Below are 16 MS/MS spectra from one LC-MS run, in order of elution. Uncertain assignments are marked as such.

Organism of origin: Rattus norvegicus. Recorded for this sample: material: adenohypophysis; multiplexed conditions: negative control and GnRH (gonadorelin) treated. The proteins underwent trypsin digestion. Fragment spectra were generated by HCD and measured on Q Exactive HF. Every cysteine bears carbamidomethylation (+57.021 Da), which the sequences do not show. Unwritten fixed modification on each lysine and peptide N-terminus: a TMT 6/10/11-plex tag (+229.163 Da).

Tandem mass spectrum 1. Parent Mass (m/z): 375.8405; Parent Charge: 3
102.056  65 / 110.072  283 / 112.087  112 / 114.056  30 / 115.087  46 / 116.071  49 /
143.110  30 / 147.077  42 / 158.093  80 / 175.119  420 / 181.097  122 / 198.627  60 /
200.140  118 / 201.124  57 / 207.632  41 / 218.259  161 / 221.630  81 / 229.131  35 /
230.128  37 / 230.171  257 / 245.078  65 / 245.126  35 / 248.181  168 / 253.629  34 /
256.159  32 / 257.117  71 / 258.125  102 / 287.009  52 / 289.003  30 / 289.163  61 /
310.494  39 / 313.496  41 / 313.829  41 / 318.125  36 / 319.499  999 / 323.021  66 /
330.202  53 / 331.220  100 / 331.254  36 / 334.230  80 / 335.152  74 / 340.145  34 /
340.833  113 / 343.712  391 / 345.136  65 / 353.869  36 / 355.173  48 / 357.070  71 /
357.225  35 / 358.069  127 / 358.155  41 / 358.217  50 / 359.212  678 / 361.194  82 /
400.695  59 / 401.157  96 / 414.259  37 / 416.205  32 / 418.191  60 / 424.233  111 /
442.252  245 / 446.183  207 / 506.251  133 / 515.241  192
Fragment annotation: 175.119 = y1, 289.163 = y2, 359.212 = b1, 506.251 = b2, 158.093 = y1-NH3, 442.252 = b2-CH4SO, 331.220 = a1, 102.056 = immonium E, 112.087 = immonium R-NH3, 230.171 = cleaved tag
Best candidate: EM[Oxidation]EDSNR (very low)

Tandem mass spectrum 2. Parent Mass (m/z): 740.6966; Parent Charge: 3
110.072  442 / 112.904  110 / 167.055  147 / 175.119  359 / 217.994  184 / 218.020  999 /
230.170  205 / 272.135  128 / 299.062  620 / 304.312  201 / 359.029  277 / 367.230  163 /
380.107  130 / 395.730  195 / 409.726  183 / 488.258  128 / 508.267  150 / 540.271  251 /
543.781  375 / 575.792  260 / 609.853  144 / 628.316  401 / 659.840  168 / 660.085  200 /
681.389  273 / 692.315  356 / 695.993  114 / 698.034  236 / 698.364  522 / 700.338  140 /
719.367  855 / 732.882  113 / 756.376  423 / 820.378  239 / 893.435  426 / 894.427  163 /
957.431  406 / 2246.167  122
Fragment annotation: 175.119 = y1, 488.258 = y4, 692.315 = y6, 820.378 = y7, 957.431 = y8, 367.230 = b1, 681.389 = b4, 409.726 = b5^2, 540.271 = b7^2, 575.792 = b8^2, 272.135 = y2-NH3, 628.316 = y6-CH4SO, 893.435 = y8-CH4SO, 756.376 = b11-NH3^2, 719.367 = p-CH4SO^3, 110.072 = immonium H, 230.170 = cleaved tag
Best candidate: HLNSHM[Oxidation]NALHQGM[Oxidation]QANR (very high)
PTMs: oxidation on M6 and oxidation on M13; Molecular formula: C87[13C]4H147N32[15N]O28S2

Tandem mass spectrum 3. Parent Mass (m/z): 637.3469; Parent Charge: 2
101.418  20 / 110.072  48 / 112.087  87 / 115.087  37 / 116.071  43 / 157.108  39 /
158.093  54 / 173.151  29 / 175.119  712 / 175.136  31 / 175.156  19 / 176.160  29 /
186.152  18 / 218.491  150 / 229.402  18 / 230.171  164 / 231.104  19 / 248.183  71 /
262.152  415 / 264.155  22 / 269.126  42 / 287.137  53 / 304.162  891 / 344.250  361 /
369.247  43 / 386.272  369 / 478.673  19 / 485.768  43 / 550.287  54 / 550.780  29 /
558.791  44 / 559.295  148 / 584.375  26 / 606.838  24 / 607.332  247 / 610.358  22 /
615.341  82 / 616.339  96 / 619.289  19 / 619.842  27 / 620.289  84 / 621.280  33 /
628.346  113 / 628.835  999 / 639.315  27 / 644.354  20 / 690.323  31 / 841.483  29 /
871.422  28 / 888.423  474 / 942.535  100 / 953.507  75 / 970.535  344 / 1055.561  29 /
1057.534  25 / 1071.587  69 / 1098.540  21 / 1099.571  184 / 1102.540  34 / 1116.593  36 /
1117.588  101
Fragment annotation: 175.119 = y1, 304.162 = y2, 690.323 = y5, 888.423 = y7, 386.272 = b1, 584.375 = b3, 841.483 = b5, 970.535 = b6, 485.768 = b6^2, 1099.571 = b7, 550.287 = b7^2, 157.108 = y1-H2O, 158.093 = y1-NH3, 287.137 = y2-NH3, 953.507 = b6-NH3, 942.535 = a6, 1071.587 = a7, 628.346 = p-H2O^2, 628.835 = p-NH3^2, 112.087 = immonium R-NH3, 230.171 = cleaved tag
Best candidate: RPTWAEER (low)

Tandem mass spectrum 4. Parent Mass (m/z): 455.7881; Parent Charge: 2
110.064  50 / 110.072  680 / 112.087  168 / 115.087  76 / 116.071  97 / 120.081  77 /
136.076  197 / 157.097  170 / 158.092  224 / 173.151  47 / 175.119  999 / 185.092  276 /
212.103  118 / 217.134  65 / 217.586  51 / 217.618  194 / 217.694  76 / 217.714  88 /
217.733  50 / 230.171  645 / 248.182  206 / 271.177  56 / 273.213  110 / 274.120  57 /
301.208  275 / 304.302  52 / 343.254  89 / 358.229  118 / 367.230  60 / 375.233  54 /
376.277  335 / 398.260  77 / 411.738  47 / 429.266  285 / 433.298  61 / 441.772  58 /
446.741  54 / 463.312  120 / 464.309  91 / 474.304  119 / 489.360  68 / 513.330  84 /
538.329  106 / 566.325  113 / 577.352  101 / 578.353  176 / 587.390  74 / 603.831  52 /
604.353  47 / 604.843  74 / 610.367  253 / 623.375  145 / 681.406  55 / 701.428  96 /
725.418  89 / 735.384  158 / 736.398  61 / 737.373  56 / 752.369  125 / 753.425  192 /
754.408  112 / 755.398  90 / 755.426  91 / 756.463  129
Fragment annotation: 175.119 = y1, 610.367 = y6, 301.208 = b1, 358.229 = b2, 429.266 = b3, 623.375 = b5, 158.092 = y1-NH3, 271.177 = y2-NH3, 273.213 = a1, 112.087 = immonium R-NH3, 230.171 = cleaved tag
Best candidate: AGAPPLR (low)
Apparently also in the isolation window: AQHPNIVTVR, charge 3, m/z 455.27; its peaks: 375.233 = y3, 474.304 = y4, 566.325 = b3, 587.390 = y5, 701.428 = y6

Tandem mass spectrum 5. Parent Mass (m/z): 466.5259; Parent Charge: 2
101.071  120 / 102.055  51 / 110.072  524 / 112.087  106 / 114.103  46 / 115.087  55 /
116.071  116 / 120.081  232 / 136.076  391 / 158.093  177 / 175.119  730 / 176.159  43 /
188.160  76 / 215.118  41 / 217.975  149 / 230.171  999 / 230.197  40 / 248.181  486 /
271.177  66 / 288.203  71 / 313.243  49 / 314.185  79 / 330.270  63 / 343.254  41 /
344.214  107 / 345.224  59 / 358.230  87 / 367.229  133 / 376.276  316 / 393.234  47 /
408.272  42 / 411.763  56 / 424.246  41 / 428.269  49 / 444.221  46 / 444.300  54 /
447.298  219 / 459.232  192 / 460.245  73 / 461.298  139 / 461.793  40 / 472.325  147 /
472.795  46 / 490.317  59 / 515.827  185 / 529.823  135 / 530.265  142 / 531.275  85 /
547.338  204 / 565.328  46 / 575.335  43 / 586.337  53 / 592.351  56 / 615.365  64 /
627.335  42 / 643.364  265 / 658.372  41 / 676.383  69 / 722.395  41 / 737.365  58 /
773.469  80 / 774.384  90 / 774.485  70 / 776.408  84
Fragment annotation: no assignments
Best candidate: no confident match

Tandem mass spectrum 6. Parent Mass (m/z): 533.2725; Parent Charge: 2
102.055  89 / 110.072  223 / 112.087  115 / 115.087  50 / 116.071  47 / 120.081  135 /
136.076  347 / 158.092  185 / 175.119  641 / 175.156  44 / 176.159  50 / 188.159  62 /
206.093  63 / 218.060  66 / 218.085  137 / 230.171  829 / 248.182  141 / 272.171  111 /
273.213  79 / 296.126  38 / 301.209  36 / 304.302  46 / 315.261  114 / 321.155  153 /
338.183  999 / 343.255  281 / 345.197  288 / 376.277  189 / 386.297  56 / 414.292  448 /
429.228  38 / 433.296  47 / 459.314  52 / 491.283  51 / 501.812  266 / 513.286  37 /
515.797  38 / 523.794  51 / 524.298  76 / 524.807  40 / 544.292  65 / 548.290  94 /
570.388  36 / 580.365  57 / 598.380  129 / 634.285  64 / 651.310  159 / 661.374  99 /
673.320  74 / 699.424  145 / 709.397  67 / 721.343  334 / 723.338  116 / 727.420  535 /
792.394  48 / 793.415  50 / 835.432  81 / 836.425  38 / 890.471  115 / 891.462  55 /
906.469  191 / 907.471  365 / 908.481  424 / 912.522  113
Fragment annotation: no assignments
Best candidate: unidentified

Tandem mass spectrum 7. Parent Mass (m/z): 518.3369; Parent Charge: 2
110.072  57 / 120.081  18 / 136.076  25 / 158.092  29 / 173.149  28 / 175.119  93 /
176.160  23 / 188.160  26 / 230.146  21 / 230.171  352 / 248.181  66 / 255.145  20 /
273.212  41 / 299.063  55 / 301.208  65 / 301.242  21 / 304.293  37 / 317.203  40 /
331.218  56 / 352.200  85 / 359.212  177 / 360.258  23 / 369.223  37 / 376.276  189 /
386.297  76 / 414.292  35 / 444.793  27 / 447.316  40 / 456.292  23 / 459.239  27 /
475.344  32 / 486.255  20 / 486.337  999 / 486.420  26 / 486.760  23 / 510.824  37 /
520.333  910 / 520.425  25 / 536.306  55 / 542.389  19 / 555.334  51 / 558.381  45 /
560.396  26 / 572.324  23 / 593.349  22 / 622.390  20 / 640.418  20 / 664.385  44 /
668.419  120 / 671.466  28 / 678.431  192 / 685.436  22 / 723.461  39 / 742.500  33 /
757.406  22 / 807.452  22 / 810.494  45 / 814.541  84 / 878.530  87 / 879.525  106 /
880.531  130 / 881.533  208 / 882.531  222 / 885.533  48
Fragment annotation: no assignments
Best candidate: unknown

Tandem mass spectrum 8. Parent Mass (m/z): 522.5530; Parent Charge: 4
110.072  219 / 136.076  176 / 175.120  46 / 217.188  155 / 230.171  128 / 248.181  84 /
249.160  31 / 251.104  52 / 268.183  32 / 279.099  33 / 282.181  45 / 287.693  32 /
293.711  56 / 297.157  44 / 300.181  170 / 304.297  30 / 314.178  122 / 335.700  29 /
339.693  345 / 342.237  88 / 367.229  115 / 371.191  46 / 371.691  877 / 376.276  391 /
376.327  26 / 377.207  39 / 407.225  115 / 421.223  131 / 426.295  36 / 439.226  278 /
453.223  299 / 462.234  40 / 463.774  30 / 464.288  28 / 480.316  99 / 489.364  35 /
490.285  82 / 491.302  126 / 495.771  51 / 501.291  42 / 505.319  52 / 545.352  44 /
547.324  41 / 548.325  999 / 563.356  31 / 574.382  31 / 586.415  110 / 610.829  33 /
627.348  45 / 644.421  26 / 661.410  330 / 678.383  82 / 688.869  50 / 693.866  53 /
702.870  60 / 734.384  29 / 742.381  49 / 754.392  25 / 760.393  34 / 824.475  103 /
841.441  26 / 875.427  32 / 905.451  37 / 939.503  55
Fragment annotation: 376.276 = y1, 489.364 = y2, 586.415 = y3, 293.711 = y3^2, 342.237 = y4^2, 462.234 = b6^2, 610.829 = b9^2, 702.870 = b11^2, 905.451 = b6-H2O, 693.866 = b11-H2O^2, 742.381 = b12-H2O^2, 110.072 = immonium H, 230.171 = cleaved tag
Best candidate: DMHRPGPLSPSPPLK (moderate)
Apparently also in the isolation window: M[Oxidation]LHDYIGDK, charge 3, m/z 522.62; its peaks: 491.302 = y2, 548.325 = y3, 627.348 = b3, 661.410 = y4, 824.475 = y5, 939.503 = y6

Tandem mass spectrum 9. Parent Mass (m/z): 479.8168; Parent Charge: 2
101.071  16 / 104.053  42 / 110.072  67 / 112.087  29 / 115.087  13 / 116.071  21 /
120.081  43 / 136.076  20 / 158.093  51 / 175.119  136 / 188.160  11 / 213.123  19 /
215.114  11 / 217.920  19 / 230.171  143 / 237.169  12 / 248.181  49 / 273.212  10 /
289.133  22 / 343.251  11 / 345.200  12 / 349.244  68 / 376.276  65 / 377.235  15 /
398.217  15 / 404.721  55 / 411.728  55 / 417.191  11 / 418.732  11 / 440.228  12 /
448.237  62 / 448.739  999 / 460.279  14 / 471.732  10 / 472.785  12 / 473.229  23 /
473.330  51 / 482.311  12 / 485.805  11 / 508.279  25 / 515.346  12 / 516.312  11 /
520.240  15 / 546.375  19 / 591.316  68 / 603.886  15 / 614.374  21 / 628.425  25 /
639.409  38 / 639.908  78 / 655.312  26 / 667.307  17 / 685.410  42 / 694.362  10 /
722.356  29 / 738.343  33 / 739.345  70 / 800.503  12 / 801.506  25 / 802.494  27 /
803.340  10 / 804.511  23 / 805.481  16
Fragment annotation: 175.119 = y1, 515.346 = b3, 628.425 = b4, 158.093 = y1-NH3, 215.114 = y2-NH3, 273.212 = a1, 112.087 = immonium R-NH3, 230.171 = cleaved tag
Best candidate: ATLLVGR (low)

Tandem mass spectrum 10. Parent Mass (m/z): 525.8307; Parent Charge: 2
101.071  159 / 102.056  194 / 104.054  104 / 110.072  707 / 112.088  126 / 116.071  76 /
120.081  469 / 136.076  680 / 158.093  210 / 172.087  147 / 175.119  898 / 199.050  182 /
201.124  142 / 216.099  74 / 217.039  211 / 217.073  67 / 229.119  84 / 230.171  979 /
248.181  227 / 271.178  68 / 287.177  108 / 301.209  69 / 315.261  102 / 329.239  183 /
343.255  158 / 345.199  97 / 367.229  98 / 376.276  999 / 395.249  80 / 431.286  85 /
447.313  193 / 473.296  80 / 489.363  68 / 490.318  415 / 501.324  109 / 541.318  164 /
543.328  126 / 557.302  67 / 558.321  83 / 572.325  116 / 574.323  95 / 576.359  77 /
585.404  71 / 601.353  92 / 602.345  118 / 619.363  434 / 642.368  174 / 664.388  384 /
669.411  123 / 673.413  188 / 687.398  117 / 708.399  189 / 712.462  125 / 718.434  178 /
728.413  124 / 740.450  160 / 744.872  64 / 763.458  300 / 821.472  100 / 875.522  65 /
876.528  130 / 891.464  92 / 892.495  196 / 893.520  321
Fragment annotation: 175.119 = y1, 708.399 = y6, 343.255 = b1, 501.324 = b3, 664.388 = b4, 763.458 = b5, 158.093 = y1-NH3, 271.178 = y2-NH3, 315.261 = a1, 112.088 = immonium R-NH3, 136.076 = immonium Y, 230.171 = cleaved tag
Best candidate: ISAYVLR (very low); else LSAYVLR (very low)
These differ only by I and L, which have the same mass.

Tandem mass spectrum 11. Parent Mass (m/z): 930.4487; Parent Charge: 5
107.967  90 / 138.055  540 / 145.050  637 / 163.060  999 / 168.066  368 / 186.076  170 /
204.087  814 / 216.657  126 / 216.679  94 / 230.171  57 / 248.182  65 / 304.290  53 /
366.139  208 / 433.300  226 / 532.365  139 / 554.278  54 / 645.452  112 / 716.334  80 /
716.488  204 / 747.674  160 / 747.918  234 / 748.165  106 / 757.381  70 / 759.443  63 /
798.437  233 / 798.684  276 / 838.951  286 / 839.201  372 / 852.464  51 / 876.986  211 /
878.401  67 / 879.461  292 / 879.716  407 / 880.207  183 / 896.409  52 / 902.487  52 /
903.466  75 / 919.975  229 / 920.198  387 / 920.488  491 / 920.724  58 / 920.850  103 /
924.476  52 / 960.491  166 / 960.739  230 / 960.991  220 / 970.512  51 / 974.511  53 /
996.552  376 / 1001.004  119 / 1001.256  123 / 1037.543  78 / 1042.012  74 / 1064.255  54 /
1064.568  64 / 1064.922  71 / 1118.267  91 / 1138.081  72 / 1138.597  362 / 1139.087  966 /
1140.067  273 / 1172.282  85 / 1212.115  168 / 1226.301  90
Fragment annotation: no assignments
Best candidate: unknown

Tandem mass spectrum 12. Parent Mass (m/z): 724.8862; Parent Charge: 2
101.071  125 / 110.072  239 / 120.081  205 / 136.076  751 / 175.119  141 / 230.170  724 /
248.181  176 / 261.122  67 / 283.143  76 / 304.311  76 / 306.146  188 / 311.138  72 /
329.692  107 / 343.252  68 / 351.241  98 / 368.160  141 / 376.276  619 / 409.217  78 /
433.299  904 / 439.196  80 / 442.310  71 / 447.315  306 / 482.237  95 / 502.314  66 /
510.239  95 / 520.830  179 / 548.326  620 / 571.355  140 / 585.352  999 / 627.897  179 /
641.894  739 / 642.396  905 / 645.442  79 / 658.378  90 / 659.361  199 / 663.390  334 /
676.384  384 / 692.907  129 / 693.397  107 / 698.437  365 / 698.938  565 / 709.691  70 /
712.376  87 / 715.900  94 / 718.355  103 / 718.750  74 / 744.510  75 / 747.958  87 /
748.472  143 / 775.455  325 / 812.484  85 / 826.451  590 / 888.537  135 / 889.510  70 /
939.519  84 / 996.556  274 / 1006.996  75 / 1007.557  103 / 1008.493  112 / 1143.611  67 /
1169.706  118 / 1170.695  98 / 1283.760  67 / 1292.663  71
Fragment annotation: no assignments
Best candidate: unassigned

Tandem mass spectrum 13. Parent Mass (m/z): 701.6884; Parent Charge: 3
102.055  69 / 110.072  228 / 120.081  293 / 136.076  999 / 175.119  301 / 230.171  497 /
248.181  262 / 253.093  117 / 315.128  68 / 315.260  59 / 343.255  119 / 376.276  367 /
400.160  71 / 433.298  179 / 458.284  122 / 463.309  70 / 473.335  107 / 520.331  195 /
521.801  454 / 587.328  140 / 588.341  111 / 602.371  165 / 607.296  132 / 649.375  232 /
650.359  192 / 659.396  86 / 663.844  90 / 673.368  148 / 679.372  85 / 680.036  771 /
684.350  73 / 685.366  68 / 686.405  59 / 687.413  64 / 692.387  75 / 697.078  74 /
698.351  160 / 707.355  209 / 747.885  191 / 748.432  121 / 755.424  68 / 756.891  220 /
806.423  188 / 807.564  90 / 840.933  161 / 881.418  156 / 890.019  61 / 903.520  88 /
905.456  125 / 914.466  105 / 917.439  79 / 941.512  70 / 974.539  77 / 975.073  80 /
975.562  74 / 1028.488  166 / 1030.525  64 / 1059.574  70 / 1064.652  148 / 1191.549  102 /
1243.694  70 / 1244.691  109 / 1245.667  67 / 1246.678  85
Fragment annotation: no assignments
Best candidate: no confident match

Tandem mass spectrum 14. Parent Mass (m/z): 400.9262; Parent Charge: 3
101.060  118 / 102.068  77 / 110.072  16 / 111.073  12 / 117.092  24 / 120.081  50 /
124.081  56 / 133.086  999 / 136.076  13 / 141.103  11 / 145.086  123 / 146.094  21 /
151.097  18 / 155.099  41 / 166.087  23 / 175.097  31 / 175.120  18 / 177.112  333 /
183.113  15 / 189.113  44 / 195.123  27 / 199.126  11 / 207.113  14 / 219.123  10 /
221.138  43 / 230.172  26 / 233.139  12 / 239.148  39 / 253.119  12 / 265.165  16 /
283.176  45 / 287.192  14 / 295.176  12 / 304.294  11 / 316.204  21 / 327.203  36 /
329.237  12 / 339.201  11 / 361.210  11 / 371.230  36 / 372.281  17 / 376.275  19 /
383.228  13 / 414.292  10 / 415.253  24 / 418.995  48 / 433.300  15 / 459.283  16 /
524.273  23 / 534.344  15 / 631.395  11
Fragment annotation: no assignments
Best candidate: no confident match

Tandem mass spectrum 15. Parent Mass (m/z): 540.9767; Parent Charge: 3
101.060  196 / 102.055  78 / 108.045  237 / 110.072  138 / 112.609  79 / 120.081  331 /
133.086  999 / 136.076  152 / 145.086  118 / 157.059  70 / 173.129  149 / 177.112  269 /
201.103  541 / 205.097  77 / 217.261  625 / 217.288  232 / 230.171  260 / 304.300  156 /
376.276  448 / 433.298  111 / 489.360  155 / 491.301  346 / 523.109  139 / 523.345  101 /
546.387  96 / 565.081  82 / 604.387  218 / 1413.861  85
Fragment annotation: no assignments
Best candidate: no peptide assigned

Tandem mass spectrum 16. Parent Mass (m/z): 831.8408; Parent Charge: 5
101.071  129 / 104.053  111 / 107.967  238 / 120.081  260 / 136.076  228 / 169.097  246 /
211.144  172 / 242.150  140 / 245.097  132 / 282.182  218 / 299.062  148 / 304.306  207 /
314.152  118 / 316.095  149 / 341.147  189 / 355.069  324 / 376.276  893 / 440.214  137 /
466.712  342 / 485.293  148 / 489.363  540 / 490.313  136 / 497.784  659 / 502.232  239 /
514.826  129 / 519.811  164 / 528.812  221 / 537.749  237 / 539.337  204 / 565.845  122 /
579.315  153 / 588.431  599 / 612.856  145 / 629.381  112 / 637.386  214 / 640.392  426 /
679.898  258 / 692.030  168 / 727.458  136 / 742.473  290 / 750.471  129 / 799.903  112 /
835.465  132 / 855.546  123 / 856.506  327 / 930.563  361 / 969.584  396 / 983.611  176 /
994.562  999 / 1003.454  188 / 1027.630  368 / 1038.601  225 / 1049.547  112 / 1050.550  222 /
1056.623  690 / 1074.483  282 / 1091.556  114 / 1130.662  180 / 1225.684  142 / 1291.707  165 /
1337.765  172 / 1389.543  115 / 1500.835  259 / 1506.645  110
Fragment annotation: 376.276 = y1, 489.363 = y2, 588.431 = y3, 1027.630 = y7, 679.898 = y10^2, 1003.454 = b8, 1074.483 = b9, 1506.645 = b13, 341.147 = internal PDQ, 440.214 = internal PDQV, 101.071 = immonium Q, 104.053 = immonium M, 120.081 = immonium F
Best candidate: ETGDQDGAAMDSVPLISPLDVSQLQPSFPDQVVIK (low)